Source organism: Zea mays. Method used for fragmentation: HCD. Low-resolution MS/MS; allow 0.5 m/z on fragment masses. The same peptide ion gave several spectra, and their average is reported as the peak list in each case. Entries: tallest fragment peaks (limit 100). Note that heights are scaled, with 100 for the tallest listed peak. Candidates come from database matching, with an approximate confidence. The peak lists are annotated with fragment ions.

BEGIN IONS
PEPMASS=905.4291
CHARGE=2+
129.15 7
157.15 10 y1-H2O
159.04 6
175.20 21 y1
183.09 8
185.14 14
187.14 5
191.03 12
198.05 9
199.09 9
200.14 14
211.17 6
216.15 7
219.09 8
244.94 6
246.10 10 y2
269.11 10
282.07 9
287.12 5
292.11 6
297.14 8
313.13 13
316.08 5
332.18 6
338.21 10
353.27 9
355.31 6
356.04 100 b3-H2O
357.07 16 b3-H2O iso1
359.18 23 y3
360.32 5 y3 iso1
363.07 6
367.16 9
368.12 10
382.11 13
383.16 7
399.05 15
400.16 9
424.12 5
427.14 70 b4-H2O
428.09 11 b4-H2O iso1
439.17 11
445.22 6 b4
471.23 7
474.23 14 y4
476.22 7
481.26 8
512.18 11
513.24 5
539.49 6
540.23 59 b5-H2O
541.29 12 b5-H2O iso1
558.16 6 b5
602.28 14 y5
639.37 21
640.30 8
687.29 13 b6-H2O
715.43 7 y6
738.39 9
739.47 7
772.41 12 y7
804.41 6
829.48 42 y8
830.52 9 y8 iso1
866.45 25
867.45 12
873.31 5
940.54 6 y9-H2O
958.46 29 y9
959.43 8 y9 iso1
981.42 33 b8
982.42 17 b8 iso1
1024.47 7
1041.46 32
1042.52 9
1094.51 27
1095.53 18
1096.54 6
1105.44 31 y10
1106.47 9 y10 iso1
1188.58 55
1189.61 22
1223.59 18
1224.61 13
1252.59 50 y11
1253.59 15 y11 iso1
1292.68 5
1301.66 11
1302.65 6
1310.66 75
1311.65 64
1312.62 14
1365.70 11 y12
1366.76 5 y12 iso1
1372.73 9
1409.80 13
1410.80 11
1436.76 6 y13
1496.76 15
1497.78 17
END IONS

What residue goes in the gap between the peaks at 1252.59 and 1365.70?
A difference of 113.11 is observed; it matches leucine or isoleucine (L/I), residue mass 113.08.

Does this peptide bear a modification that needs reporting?
Yes, it bears oxidation on M3 and oxidation on M7.

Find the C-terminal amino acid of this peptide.
R (arginine).

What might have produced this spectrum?
EPM[+15.9949]ALFM[+15.9949]EGGIQDLAR
Confidence: 99%

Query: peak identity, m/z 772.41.
m/z 772.41: y7, the last 7 residues (GIQDLAR), charge 1+.

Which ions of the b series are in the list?
b4, b5 and b8.

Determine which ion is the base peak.
mz=356.04; ion=b3-H2O; description=the first 3 residues (EPM), charge 1+ after loss of water